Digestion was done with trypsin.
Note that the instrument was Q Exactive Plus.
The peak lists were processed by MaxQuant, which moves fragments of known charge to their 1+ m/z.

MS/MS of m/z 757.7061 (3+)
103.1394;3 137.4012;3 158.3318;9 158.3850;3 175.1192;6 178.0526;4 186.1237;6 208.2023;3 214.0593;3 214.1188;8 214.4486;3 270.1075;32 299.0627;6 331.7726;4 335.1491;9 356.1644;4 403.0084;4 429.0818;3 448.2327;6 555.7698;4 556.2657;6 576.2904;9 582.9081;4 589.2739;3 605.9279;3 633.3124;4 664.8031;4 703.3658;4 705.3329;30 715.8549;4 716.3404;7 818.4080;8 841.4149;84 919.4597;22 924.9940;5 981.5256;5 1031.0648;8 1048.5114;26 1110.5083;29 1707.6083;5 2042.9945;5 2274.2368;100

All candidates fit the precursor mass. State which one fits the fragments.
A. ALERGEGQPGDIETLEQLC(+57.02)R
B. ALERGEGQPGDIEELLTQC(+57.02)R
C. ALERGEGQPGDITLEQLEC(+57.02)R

Selected: A, ALERGEGQPGDIETLEQLC(+57.02)R. Count the b and y ions that match: 12 for A, 8 for B and 8 for C.

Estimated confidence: high
Matched peaks: y1 175.12, PGD internal 270.11, y2 335.15, y3 448.23, b11(2+) 555.77, y4 576.29, y5 705.33, y12(2+) 715.85, y6 818.41, b8 841.41, y7 919.46, y8 1048.51, b11 1110.51